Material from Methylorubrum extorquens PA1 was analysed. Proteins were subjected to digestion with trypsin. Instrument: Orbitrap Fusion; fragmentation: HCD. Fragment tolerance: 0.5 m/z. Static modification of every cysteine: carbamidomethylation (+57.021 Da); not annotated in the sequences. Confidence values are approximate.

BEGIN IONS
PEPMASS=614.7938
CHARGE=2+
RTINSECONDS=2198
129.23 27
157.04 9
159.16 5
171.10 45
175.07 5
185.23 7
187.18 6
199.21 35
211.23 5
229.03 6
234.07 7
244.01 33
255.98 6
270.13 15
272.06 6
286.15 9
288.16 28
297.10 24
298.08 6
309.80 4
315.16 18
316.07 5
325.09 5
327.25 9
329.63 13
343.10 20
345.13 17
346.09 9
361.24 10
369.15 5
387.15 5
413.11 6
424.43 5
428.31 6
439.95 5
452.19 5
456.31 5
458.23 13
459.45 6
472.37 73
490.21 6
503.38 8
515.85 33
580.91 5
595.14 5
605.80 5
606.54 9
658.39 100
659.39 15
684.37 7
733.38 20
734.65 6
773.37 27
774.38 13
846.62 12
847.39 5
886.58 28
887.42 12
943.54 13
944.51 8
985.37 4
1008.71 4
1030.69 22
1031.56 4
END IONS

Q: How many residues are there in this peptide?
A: Its length is 12 residues.

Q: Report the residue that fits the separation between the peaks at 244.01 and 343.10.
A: The gap equals 99.09 and corresponds to valine (V), which has a residue mass of 99.07.

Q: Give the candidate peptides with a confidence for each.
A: ADGVLDPAEGER (confidence 99%)

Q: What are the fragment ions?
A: 157.04: y1-H2O | 159.16: a2 | 175.07: y1 | 187.18: b2 | 244.01: b3 | 286.15: y2-H2O | 315.16: a4 | 325.09: b4-H2O | 329.63: y6 2+ | 343.10: b4 | 361.24: y3 | 428.31: a5 | 456.31: b5 | 490.21: y4 | 605.80: parent-H2O 2+ | 658.39: y6 | 659.39: y6 isotope | 773.37: y7 | 774.38: y7 isotope | 886.58: y8 | 887.42: y8 isotope

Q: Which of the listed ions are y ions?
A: y1, y3, y4, y6, y7 and y8.